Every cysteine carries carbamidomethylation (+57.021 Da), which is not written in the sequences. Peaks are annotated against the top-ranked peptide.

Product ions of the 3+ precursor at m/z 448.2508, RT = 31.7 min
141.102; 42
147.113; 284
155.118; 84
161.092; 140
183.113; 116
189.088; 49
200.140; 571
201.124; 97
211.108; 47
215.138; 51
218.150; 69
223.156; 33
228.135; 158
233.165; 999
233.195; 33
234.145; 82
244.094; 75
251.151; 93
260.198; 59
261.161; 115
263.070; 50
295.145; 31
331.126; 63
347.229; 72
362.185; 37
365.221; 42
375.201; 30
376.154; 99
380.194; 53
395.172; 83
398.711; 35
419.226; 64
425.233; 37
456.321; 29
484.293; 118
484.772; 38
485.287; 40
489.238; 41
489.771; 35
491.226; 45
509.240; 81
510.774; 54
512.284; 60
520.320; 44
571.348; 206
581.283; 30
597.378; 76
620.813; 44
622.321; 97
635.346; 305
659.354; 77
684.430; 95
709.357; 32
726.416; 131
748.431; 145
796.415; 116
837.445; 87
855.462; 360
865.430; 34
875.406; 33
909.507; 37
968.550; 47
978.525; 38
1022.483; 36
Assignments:
m/z 147.113: y_1
m/z 234.145: y_2
m/z 347.229: y_3
m/z 484.293: y_4
m/z 597.378: y_5
m/z 726.416: y_6
m/z 855.462: y_7
m/z 968.550: y_8
m/z 484.772: y_8²⁺
m/z 261.161: b_2
m/z 375.201: b_3
m/z 837.445: y_7-H2O
m/z 419.226: y_7-H2O²⁺
m/z 233.165: a_2
m/z 362.185: int(EIH-H2O)
m/z 380.194: int(EIH)
m/z 509.240: int(EEIH)
Best match: FINIEEIHLSK
Certainty: 99%
Not ruled out: none
PTMs: none; Chemical formula: C62H99N15O18; Mass error: +1.0 ppm; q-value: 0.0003; Precursor neutral mass: 1341.731 Da; Residues the ladder does not order: F1-I2

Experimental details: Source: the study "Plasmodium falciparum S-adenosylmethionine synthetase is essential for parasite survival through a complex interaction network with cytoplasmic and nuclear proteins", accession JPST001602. Sample conditions: organism: Plasmodium falciparum; strain: NF54; extract: streptavidin pull-down of biotinylated proteins; method: nanoLC-MS/MS Orbitrap Exploris 480 DDA positive mode. The enzyme used for digestion was trypsin. Fragmentation method: HCD.